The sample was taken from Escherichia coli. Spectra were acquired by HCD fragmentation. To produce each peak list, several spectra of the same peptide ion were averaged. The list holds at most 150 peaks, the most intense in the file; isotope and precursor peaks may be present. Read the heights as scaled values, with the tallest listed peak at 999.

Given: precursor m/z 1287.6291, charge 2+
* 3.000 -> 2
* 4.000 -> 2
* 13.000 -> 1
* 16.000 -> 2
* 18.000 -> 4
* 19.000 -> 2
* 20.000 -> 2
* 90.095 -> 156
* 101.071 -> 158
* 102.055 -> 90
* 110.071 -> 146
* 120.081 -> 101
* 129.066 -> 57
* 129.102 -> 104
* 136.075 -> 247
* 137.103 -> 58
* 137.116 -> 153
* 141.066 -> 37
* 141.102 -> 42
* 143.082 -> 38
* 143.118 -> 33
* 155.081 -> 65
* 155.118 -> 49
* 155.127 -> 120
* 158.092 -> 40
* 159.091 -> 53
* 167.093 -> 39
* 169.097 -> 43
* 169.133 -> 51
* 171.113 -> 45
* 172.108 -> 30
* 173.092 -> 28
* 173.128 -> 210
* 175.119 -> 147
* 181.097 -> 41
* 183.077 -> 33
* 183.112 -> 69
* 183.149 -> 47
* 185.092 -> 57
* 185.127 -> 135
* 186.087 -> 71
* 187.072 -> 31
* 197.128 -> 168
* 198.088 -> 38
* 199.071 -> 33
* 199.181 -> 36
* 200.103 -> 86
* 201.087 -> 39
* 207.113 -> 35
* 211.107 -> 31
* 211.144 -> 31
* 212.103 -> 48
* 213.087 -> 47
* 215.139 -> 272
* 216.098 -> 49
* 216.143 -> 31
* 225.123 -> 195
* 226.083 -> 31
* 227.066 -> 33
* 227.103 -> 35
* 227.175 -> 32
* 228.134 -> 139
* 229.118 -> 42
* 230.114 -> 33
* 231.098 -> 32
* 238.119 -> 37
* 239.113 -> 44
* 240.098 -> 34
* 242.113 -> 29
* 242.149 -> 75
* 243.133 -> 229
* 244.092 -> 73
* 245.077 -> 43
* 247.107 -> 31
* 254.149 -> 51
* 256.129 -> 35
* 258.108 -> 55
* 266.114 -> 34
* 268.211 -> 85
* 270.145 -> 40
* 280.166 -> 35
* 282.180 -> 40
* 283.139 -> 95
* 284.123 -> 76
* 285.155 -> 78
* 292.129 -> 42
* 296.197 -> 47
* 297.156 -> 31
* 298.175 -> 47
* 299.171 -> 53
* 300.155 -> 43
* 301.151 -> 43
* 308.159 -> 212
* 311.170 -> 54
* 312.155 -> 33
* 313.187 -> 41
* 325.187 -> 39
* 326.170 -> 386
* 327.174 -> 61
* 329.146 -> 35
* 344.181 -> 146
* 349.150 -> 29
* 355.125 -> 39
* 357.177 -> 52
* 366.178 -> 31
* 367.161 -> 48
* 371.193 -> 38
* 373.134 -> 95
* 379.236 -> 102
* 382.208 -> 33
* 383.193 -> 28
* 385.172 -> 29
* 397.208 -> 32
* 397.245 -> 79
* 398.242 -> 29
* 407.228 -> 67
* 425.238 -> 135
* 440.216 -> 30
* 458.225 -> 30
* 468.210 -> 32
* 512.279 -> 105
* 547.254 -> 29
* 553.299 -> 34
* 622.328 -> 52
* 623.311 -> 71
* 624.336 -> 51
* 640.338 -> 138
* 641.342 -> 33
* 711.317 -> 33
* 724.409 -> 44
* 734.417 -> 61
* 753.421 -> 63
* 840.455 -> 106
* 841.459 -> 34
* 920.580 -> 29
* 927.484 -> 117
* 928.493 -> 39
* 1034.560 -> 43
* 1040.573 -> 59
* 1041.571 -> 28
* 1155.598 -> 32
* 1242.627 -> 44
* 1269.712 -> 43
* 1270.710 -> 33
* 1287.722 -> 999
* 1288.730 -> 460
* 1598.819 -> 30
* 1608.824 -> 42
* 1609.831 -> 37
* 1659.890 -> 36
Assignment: ELTVQATTGTNSESDLSSIQDEIK[Label:13C(6)15N(2)]
Posterior probability: 0.99
Intensity explained: 33% | Protein: Flagellin (fliC, P04949) | Residues: 94-117 | Residues whose order the peaks leave open: E1-L2, V4-E13, D21-E22
Peak identities: Imm-Q (101.071), a_1 (102.055), y_1-H2O (137.116), y_1 (155.127), a_2 (215.139), a_2 iso1 (216.143), b_2-H2O (225.123), b_2 (243.133), y_2 (268.211), int QAT-H2O (283.139), int VQA (299.171), int QAT (301.151), b_3-H2O (326.170), b_3-H2O iso1 (327.174), b_3 (344.181), int QDE-H2O (355.125), int IQD (357.177), int QDE (373.134), y_3-H2O (379.236), b_4-H2O (425.238), y_4 (512.279), b_5-H2O (553.299), y_5-H2O (622.328), y_5-NH3 (623.311), b_6-H2O (624.336), y_5 (640.338), y_5 iso1 (641.342), y_6 (753.421), y_7 (840.455), y_7 iso1 (841.459), y_8 (927.484), y_8 iso1 (928.493), y_9 (1040.573), y_9 iso1 (1041.571), y_10 (1155.598), y_11 (1242.627)